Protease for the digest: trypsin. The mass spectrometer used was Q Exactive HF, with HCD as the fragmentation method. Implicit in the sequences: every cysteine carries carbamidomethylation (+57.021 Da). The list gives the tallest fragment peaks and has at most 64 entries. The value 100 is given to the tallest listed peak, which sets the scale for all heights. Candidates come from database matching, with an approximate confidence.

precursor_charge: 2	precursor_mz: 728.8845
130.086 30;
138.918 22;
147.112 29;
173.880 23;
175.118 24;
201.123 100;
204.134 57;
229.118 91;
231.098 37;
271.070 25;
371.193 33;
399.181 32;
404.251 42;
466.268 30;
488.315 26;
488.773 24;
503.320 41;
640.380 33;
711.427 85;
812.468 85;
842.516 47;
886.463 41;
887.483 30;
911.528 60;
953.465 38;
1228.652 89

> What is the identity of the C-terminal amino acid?
K = lysine.

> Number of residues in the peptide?
14 residues in total.

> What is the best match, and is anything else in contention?
  VESTEVTAHVSIGK: confident, 99%

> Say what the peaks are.
ion	m/z
y1-NH3	130.086
y1	147.112
a2	201.123
y2	204.134
b2	229.118
TE internal	231.098
b4-H2O	399.181
y4	404.251
y5	503.320
y6	640.380
y7	711.427
y8	812.468
y9	911.528
y12	1228.652

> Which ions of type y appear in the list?
y1, y2, y4, y5, y6, y7, y8, y9 and y12.

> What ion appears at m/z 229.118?
m/z 229.118 is labelled b2, which refers to the first 2 residues (VE), charge 1+.

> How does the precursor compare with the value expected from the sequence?
A theoretical m/z of 728.8857 puts the error at -1.7 ppm.